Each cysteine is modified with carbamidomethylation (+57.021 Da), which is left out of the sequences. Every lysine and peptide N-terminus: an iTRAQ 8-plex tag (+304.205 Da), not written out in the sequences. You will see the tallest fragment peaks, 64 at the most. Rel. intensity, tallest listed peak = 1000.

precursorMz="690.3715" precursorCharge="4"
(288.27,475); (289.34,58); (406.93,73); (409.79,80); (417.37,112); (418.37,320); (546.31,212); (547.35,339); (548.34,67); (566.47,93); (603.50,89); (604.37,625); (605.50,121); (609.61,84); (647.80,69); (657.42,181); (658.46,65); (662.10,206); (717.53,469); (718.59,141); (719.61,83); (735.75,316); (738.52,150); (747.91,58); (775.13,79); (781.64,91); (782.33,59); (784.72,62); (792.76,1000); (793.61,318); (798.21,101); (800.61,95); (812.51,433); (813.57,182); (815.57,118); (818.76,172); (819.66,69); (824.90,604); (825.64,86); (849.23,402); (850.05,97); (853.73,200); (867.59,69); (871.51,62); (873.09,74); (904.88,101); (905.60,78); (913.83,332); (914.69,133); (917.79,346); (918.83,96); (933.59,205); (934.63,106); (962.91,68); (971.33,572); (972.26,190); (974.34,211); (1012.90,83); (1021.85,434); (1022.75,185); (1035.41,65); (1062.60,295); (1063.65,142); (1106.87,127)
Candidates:
#1 LEGLTDEINFLRQIHEEEIR, near certain, 99%
Modifications: only the fixed ones
Chemical formula: C114[13C]7H196N33[15N]O39
Precursor error: -1.3 ppm
Matched intensity: 73%
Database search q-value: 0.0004
Precursor neutral mass: 2757.457 Da
Stretches of unproven order: L11-R12, H15-E16, I19-R20
Peak assignments: 288.27 -> y2; 406.93 -> y6++; 417.37 -> y3; 418.37 -> b1; 546.31 -> y4; 547.35 -> b2; 548.34 -> b2 isotope; 566.47 -> y13+++; 604.37 -> b3; 605.50 -> b3 isotope; 609.61 -> y14+++; 647.80 -> y15+++; 657.42 -> y5-H2O; 662.10 -> y10++; 717.53 -> b4; 718.59 -> b4 isotope; 735.75 -> y11++; 738.52 -> b16+++ or y18+++; 792.76 -> y12++; 800.61 -> b5-H2O; 812.51 -> y6; 813.57 -> y6 isotope; 849.23 -> y13++; 853.73 -> b12++; 905.60 -> a6; 913.83 -> y14++; 917.79 -> b13++; 933.59 -> b6; 934.63 -> b6 isotope; 971.33 -> y15++; 974.34 -> b14++; 1021.85 -> y16++; 1062.60 -> b7; 1063.65 -> b7 isotope; 1106.87 -> y18++

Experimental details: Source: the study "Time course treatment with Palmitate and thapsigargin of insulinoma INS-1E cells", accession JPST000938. The sample originates from Rattus rattus. Recorded for this sample: material: INS-1E insulinoma cells; strain: INS-1E. Enzymatic digestion was performed using trypsin. Instrument: LTQ Orbitrap Velos, CID. The fragment scans are low resolution (about ±0.5 m/z).